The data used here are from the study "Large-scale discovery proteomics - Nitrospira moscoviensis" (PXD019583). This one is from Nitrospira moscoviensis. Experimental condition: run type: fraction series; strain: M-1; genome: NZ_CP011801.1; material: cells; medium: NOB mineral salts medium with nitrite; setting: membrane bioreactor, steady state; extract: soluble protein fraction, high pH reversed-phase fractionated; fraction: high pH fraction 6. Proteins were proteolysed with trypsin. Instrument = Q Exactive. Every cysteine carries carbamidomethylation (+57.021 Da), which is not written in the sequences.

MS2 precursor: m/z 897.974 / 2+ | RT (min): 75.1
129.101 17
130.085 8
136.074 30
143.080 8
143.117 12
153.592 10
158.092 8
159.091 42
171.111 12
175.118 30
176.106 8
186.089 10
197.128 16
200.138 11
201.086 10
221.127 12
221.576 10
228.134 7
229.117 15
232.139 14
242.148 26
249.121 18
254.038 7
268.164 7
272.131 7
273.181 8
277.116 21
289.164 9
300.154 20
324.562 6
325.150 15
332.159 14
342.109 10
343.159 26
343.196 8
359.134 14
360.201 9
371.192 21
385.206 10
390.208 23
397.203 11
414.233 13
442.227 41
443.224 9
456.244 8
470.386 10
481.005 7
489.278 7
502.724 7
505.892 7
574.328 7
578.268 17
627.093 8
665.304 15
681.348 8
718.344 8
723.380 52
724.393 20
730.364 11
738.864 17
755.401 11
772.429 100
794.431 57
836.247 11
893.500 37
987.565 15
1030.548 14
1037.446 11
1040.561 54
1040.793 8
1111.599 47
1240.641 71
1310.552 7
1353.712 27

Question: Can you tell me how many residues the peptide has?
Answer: The peptide has 18 residues.

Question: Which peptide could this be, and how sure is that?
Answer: AAVEAIEAFVAPHVGTGR (confidence 0.99)

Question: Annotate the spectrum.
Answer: {"y1": 175.12, "y2": 232.14, "y4": 390.21, "y5": 489.28, "y7": 723.38, "y8": 794.43, "y9": 893.50, "y10": 1040.56, "y11": 1111.60, "y12": 1240.64, "y13": 1353.71, "b2": 143.08, "b3": 242.15, "b4": 371.19, "b5": 442.23, "b8": 755.40, "y1-NH3": 158.09, "a4": 343.20, "a5": 414.23, "internal AV-CO": 143.12, "internal AV": 171.11, "internal EA": 201.09, "internal VE": 229.12, "internal VAP": 268.16, "internal AVE": 300.15, "internal AIEA": 385.21}

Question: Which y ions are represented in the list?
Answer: y1, y2, y4, y5, y7, y8, y9, y10, y11, y12 and y13.

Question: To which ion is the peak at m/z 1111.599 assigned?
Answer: mz=1111.599; ion=y11; description=the last 11 residues (AFVAPHVGTGR), charge 1+